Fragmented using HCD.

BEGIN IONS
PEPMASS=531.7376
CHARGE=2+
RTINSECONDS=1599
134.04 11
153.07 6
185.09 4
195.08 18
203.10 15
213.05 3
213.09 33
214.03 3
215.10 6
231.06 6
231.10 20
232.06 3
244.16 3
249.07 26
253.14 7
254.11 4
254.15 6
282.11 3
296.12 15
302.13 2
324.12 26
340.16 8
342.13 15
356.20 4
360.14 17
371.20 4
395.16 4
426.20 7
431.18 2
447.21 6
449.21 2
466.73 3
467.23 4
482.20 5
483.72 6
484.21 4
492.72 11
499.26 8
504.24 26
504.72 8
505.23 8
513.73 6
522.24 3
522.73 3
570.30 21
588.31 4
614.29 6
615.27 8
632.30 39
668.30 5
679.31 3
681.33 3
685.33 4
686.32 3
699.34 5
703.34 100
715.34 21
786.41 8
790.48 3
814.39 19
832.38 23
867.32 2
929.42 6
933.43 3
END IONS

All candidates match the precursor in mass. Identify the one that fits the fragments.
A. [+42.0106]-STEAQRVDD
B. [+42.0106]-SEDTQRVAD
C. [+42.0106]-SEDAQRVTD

A: [+42.0106]-STEAQRVDD. The counts of b and y ions that match are 12 for A, 4 for B and 3 for C.

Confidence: 99%
Assignments: y1 134.04; a2 203.10; b2-H2O 213.09; internal-VD 215.10; y2-H2O 231.06; b2 231.10; y2 249.07; internal-TEA 302.13; b3-H2O 342.13; internal-AQR 356.20; b3 360.14; internal-RVD 371.20; b4 431.18; internal-QRVD 499.26; y4 504.24; parent-H2O^2 522.73; y5-H2O 614.29; y5-NH3 615.27; y5 632.30; y6-H2O 685.33; y6 703.34; b6 715.34; y7 832.38; b8 929.42; y8 933.43